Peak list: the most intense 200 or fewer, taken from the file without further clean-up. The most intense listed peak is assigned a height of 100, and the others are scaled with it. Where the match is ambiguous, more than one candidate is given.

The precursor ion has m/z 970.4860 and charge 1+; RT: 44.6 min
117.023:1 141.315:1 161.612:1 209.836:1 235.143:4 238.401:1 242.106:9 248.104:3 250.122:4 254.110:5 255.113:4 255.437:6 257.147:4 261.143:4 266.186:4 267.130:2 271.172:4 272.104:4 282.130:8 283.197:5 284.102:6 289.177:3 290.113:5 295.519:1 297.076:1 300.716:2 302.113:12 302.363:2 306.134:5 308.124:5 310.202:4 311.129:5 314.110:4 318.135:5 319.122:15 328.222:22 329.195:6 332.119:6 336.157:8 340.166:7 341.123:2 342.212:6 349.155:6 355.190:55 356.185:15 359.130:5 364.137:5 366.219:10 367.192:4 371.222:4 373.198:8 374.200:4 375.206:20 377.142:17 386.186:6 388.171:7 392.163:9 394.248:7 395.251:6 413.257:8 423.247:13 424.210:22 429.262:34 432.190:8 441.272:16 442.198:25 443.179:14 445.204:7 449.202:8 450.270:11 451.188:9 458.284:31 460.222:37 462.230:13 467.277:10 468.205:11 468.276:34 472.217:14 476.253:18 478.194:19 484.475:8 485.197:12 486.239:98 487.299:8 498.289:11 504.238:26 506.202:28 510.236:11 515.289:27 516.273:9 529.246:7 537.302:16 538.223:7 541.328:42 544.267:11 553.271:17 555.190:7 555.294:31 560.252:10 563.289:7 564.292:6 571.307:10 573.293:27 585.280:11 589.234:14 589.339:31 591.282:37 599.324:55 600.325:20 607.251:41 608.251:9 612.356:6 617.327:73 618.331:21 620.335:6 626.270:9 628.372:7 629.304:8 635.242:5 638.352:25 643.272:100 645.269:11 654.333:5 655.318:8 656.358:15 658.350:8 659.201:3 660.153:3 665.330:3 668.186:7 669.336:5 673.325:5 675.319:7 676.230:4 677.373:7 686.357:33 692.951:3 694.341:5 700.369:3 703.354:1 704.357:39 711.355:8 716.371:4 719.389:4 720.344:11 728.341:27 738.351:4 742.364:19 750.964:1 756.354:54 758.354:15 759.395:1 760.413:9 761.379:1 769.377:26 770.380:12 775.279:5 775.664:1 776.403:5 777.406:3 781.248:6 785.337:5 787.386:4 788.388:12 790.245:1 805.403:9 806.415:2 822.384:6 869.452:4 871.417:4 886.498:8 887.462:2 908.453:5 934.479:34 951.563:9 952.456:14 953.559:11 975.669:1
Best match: TLITGMSTF
How sure: 99%
Elemental formula: C43H71N9O14S
Monoisotopic mass: 969.4841 Da
Intensity explained: 28%
Bond coverage: 8 of 8
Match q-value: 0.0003
Organism: Homo sapiens
Residues whose order the peaks leave open: none
Peak annotations: 267.130: y2, 485.197: y4, 643.272: y6, 756.354: y7, 869.452: y8, 328.222: b3, 429.262: b4, 617.327: b6, 704.357: b7, 805.403: b8, 336.157: y3-H2O, 738.351: y7-H2O, 468.276: b5-H2O, 599.324: b6-H2O, 686.357: b7-H2O, 787.386: b8-H2O, 589.339: a6, 777.406: a8, 952.456: prec-H2O, 272.104: int. TGM-H2O, 290.113: int. TGM, 377.142: int. TGMS, 600.325: b6-H2O 13C, 618.331: b6 13C, 806.415: b8 13C

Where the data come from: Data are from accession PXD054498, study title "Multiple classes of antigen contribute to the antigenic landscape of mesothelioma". This sample is of Homo sapiens origin. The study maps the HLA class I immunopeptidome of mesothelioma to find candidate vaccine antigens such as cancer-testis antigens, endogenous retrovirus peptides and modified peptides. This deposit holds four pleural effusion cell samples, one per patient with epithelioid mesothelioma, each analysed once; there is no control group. Sample details: material: pleural effusion cells; clinical group: epithelioid malignant pleural mesothelioma; extract: HLA class I peptides (W6/32 immunoprecipitation). Measurement was carried out with no protease digestion. Mass spectrometer used: Bruker Daltonics timsTOF series.